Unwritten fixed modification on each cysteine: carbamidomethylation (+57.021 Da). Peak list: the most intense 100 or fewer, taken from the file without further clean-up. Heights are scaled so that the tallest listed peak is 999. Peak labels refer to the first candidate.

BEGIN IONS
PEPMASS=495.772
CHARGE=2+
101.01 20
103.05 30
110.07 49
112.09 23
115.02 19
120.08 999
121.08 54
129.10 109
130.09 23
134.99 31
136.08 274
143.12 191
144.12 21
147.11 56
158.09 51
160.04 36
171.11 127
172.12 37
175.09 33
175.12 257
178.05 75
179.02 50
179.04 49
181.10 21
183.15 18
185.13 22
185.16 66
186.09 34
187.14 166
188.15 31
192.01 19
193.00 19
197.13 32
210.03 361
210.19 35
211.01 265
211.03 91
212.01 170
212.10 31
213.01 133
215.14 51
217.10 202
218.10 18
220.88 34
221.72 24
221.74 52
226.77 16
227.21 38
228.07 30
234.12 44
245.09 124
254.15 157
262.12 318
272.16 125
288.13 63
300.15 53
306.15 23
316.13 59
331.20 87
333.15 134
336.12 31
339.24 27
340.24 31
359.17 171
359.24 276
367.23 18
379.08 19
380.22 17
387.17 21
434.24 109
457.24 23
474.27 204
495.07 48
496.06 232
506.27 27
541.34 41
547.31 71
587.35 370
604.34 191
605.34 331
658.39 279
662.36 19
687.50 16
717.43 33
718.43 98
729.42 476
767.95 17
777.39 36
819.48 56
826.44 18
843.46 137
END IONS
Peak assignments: y1 175.12; y3 359.24; y4 474.27; y5 587.35; y6 658.39; y7 729.42; y8 843.46; b2 262.12; b3 333.15; y1-NH3 158.09; y4-NH3 457.24; y8-NH3 826.44; b2-NH3 245.09; b3-NH3 316.13; b4-NH3 387.17; a2 234.12; int(AI) 185.13; int(NA) 186.09; int(AID) 300.15; imm(R-NH3) 112.09; imm(F) 120.08; imm(F)+i 121.08
Assignment: FNAAIDALR (99%)
Intensity explained: 43% | Backbone bonds with an ion: 7 of 8 | Neutral mass: 989.529 Da

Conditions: Proteolysis was carried out with trypsin. Analysis was carried out on Orbitrap Fusion. Processing: isotope clusters collapsed and converted to charge 1; other peaks left as measured.